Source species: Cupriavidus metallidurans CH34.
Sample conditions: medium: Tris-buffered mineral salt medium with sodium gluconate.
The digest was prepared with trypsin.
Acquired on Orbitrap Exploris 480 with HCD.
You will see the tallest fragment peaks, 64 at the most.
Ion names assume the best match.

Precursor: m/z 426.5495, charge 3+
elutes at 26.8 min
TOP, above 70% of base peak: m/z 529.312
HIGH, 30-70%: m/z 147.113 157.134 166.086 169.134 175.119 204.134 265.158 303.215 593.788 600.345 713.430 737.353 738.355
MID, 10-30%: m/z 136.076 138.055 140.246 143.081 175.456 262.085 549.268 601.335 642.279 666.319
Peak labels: y1 +R (175.119), y2 +K (303.215), y4 +PE (529.312), y4++ (265.158), y5 +A (600.345), y6 +L (713.430), b2 +AA (143.081)
First choice: AAM[Oxidation]SGMLAPEKR
ID confidence: tentative
Competing matches: AAMSGM[Oxidation]LAPEKR (tentative)
Positional isomers that this scan does not fully resolve.